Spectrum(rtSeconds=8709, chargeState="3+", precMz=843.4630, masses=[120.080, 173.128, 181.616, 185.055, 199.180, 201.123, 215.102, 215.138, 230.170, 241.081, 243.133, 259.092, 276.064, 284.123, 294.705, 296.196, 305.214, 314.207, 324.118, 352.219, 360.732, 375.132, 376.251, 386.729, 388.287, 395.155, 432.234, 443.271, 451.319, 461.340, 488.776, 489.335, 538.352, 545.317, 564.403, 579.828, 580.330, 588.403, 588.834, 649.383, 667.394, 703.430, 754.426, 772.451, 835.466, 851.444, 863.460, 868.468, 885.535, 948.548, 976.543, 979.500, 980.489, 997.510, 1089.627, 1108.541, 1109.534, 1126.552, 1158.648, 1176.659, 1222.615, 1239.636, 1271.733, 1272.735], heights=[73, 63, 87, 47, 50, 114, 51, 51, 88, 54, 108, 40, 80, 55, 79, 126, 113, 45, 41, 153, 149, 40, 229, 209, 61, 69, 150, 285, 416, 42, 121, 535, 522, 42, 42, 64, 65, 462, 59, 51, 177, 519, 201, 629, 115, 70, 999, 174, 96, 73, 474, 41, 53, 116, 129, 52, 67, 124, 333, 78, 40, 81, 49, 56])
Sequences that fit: {"[TMTpro]-AIVDC[Carbamidomethyl]IISIIEENSESK[TMTpro]": "high"}
Elemental formula: C97[13C]14H188N22[15N]4O37S
Intensity explained: 73%
Cleavages seen: 16 of 16
Organism: Homo sapiens
Neutral mass: 2527.367 Da
Matched peaks: internal IS-CO 173.128, internal IS 201.123, internal VD 215.102, internal IE-CO 215.138, internal EE-H2O 241.081, internal IE 243.133, internal EE 259.092, internal DC[Carbamidomethyl] 276.064, internal IIS-H2O 296.196, cleaved tag 305.214, internal IIS 314.207, internal VDC[Carbamidomethyl] 375.132, b1 376.251, y1 451.319, a2 461.340, b2 489.335, y2 538.352, b3 588.403, y3-H2O 649.383, y3 667.394, b4 703.430, y4 754.426, a5 835.466, y5-NH3 851.444, b5 863.460, y5 868.468, a6 948.548, b6 976.543, y6-H2O 979.500, y6-NH3 980.489, y6 997.510, b7 1089.627, y7-H2O 1108.541, y7-NH3 1109.534, y7 1126.552, b8-H2O 1158.648, b8 1176.659, y8-NH3 1222.615, y8 1239.636, b9-H2O 1271.733, b9-H2O+i 1272.735

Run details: Species sampled: Homo sapiens. Recorded for this sample: strain: RPE1; material: cells; tmt mix: wild type and Cdh1 mutant, barasertib and untreated. Proteins were proteolysed with trypsin. Spectra were acquired by HCD fragmentation; the instrument was Orbitrap Eclipse.